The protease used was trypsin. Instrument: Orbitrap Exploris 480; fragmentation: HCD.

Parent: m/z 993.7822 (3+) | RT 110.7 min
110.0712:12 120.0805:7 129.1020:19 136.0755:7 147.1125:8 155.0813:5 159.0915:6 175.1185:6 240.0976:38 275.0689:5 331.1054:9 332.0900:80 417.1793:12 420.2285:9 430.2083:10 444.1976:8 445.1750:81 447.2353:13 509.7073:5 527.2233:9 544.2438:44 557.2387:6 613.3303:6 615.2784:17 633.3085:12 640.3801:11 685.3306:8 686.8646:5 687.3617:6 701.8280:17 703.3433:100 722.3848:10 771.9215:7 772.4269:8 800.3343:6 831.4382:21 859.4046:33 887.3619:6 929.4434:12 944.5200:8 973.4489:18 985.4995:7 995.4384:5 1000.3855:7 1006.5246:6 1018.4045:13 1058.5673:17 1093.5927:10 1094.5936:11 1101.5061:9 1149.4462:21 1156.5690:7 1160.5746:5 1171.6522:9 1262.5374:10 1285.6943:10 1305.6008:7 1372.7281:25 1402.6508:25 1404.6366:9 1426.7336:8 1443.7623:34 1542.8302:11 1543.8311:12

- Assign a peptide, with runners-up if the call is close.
  SSQHSLC[Carbamidomethyl]SMMIVDTPGFQNPEWGGSAR (90%)

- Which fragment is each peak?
  175.1185 = y(1), 447.2353 = y(5), 633.3085 = y(6), 859.4046 = y(8), 430.2083 = y(8)(2+), 973.4489 = y(9), 1101.5061 = y(10), 1305.6008 = y(12), 1402.6508 = y(13), 701.8280 = y(13)(2+), 527.2233 = b(5), 800.3343 = b(7), 887.3619 = b(8), 1018.4045 = b(9), 509.7073 = b(9)(2+), 1149.4462 = b(10), 1262.5374 = b(11), 995.4384 = b(18)-17(2+), 110.0712 = imm. H, 120.0805 = imm. F, 159.0915 = imm. W

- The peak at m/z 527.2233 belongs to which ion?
  At m/z 527.2233 the ion is b(5), which denotes the first 5 residues (SSQHS), charge 1+.